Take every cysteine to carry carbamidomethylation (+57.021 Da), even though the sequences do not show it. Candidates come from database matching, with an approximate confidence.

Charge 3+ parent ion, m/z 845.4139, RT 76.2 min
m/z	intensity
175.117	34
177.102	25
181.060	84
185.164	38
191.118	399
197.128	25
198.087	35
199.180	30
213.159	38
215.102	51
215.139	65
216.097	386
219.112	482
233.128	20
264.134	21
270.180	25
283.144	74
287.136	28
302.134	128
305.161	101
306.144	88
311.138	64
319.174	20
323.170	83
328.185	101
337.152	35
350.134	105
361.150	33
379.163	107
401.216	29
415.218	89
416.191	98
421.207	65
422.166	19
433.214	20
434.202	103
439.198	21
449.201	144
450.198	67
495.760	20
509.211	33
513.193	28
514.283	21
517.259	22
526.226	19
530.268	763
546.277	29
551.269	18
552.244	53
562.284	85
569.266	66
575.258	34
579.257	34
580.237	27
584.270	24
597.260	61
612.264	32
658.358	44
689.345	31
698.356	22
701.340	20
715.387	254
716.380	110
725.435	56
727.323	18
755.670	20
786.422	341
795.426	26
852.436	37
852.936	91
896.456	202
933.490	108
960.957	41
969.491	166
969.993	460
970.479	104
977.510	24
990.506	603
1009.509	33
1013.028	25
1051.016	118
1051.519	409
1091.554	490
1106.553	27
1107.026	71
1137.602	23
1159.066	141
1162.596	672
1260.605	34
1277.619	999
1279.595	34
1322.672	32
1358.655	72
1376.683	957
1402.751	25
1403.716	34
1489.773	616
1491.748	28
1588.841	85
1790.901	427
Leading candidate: FASQYFSDVIVDATGFAGKPNGSR
ID confidence: high
Molecular formula: C114H168N30O36; Calculated mass: 2533.2238 Da; Share of listed intensity explained: 79%; Bond coverage: 21 of 23; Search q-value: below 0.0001; Source protein: Spo76 protein (SPO76, Q9UVY6); Location: 275-298; Order taken from the database: F1-A2, G22-S23
Labelled peaks:
175.117  y1 +R
319.174  y3 +GS
433.214  y4 +N
530.268  y5 +P
658.358  y6 +K
715.387  y7 +G
786.422  y8 +A
933.490  y9 +F
990.506  y10 +G
495.760  y10++
1091.554  y11 +T
546.277  y11++
1162.596  y12 +A
1277.619  y13 +D
1376.683  y14 +V
1489.773  y15 +I
1588.841  y16 +V
852.436  y17++ +D
1790.901  y18 +S
969.491  y19++ +F
1051.016  y20++ +Y
219.112  b2 +FA
306.144  b3 +S
434.202  b4 +Q
597.260  b5 +Y
1051.519  b20++
698.356  y7-NH3
1260.605  y13-NH3
1358.655  y14-H2O
1106.553  y21-NH3++
416.191  b4-H2O
579.257  b5-H2O
580.237  b5-NH3
191.118  a2
185.164  int(VI-CO)
198.087  int(SQ-H2O)
213.159  int(VI)
215.102  int(DV)
216.097  int(SQ)
283.144  int(YF-CO)
287.136  int(ASQ)
302.134  int(SDV)
311.138  int(YF)
328.185  int(DVI)
350.134  int(FSD)
361.150  int(SQY-H2O)
379.163  int(SQY)
415.218  int(SDVI)
439.198  int(QYF)
449.201  int(FSDV)
450.198  int(ASQY)
513.193  int(YFSD)
526.226  int(SQYF)

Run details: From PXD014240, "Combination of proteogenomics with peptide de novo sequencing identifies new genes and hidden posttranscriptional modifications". The sample was sourced from Sordaria macrospora. The sample: strain: R19027 (wild type); genotype: wild type; genome: PRJNA391581; material: mycelium; time: 7 days; medium: BMM liquid medium; method: trypsin digestion, pH 8. For digestion, trypsin was used.